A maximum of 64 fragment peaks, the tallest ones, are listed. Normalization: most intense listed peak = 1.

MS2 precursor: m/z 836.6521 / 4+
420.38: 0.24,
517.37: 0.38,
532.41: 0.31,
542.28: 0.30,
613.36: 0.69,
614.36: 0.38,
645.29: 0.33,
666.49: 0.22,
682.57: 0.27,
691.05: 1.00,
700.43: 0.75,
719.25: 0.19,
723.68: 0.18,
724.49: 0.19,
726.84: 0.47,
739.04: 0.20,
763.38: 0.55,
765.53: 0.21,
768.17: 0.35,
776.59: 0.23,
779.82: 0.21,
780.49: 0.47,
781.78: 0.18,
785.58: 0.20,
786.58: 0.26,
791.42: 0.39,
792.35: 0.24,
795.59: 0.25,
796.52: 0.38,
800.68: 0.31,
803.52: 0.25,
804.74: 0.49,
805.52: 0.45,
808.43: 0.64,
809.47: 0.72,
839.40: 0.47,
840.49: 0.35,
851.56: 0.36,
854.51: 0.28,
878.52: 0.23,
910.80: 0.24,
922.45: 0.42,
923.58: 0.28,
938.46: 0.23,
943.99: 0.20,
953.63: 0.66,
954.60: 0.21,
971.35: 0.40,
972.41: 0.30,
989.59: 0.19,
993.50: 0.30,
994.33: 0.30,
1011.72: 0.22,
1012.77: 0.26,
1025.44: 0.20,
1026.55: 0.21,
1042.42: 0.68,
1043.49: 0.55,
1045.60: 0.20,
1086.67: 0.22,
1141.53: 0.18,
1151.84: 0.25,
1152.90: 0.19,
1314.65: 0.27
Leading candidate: [Acetyl]-SQQMQYYAPQQQLQQAPAQMNPEPDLLR, probability 90%
Mods: acetylation on the N-terminus; Explained intensity: 34%; Protein: U-rich RNA-binding protein UBP-2 (TCDM_14059, V5BNA6); Species: Trypanosoma cruzi
Peak identities:
y12++: 691.05
y5: 613.36
b8: 1042.42
y8: 953.63
b6: 808.43
b8 iso1: 1043.49
y7: 839.40
b7: 971.35
b4: 517.37
b5: 645.29
b7 iso1: 972.41
y15++: 854.51
y20++: 1151.84
y7++: 420.38
y8 iso1: 954.60
b8-NH3: 1025.44
y6-H2O: 724.49

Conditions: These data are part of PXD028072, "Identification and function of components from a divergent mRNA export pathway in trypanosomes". Taxon: Trypanosoma cruzi Dm28c. Affinity-purified proteins were run into 4–12% NuPAGE gel, silver-stained, excised and digested in-gel with trypsin; peptides were analysed by nano LC-MS/MS on C18 with an Orbitrap (data-dependent CID). Sample details: strain: Dm28c; treatment: pull-down bait TcSub2. Proteolysis was carried out with trypsin. The spectra were recorded on LTQ Orbitrap XL ETD. Fragment tolerance: 0.5 m/z.